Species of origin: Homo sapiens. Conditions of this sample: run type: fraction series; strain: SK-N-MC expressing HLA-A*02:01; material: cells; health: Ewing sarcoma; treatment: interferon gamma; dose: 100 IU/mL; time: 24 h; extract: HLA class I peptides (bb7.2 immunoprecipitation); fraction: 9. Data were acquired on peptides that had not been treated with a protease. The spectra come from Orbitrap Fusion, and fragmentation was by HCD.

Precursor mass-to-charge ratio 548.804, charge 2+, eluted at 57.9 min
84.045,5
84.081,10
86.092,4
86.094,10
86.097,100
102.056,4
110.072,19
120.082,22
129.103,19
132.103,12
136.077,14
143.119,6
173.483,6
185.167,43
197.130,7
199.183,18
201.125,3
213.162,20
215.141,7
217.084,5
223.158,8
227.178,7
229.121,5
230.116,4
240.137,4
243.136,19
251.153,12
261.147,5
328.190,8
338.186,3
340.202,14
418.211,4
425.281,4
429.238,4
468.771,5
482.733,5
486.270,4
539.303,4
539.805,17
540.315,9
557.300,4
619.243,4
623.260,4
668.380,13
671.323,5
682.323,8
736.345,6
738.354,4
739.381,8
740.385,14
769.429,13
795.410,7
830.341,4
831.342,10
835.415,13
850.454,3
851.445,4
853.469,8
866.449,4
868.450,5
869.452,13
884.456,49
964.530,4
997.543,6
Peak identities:
mz,ion
340.20,y3 +HLA
540.32,y5 +SI
668.38,y7 +GA
769.43,y8 +T
884.46,y9 +D
997.54,y10 +L
213.16,b2 +VL
328.19,b3 +D
429.24,b4 +T
557.30,b6 +GA
866.45,y9-H2O
185.17,a2
539.81,parent-H2O^2
201.13,int SI
217.08,int DT
223.16,int IH-CO
229.12,int LD
230.12,int TGA
251.15,int IH
338.19,int SIH
86.10,Imm-L/I
110.07,Imm-H
Proposed peptide: VLDTGASIHLA [99%]
Modified residues: none
Chemical formula: C48H81N13O16
Explained intensity: 52%
Bonds covered: 6 of 10
Organism: Homo sapiens